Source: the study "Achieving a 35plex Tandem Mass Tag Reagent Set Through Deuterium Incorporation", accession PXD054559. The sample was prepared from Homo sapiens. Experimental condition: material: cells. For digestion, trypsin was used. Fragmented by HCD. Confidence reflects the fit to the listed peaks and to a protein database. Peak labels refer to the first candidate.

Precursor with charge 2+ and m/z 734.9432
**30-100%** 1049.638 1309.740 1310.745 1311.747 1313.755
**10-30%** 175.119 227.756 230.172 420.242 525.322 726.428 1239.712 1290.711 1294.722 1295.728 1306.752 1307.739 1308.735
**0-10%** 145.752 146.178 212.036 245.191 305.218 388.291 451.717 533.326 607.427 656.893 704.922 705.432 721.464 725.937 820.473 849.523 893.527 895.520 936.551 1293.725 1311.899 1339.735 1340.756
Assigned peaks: 175.119 is y1 +R, 607.427 is y2 +K(tmtpro), 721.464 is y3 +N, 849.523 is y4 +Q, 936.551 is y5 +S, 1049.638 is y6 +I, 525.322 is y6++, 420.242 is b1 +(tmtpro)-D, 533.326 is b2 +I, 725.937 is precursor-H2O++, 726.428 is precursor-NH3++
Candidate: (tmtpro)-DISQNK(tmtpro)R, very strong
Mods: a TMTpro tag on the N-terminus and a TMTpro tag on K6 | Molecular formula: C50[13C]14H111N15[15N]4O19 | Calculated mass: 1467.8655 Da | Precursor mass error: +4.3 ppm | Backbone bonds with an ion: 6 of 6 | Measured neutral mass: 1467.872 Da